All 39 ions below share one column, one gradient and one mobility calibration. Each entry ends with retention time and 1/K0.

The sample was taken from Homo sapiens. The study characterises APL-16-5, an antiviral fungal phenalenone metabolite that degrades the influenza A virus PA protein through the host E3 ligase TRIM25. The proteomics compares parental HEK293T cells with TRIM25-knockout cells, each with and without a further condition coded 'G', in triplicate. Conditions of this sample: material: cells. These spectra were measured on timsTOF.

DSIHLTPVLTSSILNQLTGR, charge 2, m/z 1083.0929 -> 1/K0 1.266, RT 82.4 min
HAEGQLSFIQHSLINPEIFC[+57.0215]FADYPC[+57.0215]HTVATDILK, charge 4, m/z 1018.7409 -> 1/K0 1.044, RT 82.3 min
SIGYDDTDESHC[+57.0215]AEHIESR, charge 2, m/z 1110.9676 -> 1/K0 1.192, RT 17.8 min
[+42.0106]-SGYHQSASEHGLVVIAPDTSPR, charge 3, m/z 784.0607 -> 1/K0 0.968, RT 37.0 min
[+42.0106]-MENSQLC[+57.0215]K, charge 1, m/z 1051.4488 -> 1/K0 1.205, RT 22.8 min
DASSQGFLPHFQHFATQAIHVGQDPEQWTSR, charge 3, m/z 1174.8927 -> 1/K0 1.129, RT 68.2 min
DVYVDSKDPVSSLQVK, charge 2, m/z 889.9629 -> 1/K0 1.114, RT 41.1 min
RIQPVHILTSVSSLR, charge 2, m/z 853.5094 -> 1/K0 1.117, RT 43.6 min
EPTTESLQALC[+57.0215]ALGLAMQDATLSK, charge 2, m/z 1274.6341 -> 1/K0 1.321, RT 86.9 min
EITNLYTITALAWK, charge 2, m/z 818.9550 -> 1/K0 1.137, RT 81.2 min
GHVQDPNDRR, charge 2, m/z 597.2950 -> 1/K0 0.890, RT 3.5 min
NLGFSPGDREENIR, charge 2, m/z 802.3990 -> 1/K0 1.077, RT 27.2 min
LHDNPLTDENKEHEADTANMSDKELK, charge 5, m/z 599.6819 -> 1/K0 0.909, RT 19.8 min
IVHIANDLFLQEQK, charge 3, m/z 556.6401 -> 1/K0 0.790, RT 48.9 min
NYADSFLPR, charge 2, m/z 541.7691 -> 1/K0 0.885, RT 44.0 min
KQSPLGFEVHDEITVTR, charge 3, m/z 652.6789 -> 1/K0 0.910, RT 39.3 min
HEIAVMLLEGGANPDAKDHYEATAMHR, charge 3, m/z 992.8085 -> 1/K0 1.149, RT 41.8 min
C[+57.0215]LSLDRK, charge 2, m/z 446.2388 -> 1/K0 0.805, RT 9.8 min
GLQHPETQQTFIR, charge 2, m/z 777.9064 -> 1/K0 1.070, RT 23.5 min
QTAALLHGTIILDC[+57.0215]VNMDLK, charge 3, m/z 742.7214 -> 1/K0 0.925, RT 70.8 min
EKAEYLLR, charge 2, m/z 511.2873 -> 1/K0 0.855, RT 18.8 min
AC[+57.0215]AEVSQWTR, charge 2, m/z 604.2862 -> 1/K0 0.900, RT 23.8 min
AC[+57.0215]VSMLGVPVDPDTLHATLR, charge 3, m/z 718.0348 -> 1/K0 0.977, RT 66.6 min
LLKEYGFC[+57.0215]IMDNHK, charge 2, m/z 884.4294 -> 1/K0 1.157, RT 40.7 min
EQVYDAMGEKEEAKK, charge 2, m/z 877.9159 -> 1/K0 1.089, RT 10.9 min
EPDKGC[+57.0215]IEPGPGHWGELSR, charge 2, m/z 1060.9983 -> 1/K0 1.187, RT 31.1 min
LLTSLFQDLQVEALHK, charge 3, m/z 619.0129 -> 1/K0 0.879, RT 78.4 min
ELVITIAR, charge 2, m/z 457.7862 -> 1/K0 0.815, RT 44.4 min
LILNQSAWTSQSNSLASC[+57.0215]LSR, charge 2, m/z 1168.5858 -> 1/K0 1.294, RT 64.7 min
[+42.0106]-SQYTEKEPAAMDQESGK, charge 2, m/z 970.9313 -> 1/K0 1.163, RT 22.4 min
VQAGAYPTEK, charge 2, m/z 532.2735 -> 1/K0 0.861, RT 10.3 min
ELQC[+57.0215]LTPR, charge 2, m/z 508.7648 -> 1/K0 0.871, RT 21.8 min
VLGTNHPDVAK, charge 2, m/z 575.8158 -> 1/K0 0.917, RT 9.5 min
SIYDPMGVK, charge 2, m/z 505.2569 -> 1/K0 0.840, RT 36.4 min
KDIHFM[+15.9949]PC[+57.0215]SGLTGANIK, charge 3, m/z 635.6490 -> 1/K0 0.882, RT 32.1 min
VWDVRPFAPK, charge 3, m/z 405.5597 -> 1/K0 0.787, RT 41.9 min
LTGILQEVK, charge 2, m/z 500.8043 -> 1/K0 0.862, RT 40.8 min
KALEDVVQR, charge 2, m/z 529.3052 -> 1/K0 0.873, RT 14.4 min
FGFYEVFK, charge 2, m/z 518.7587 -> 1/K0 0.868, RT 65.2 min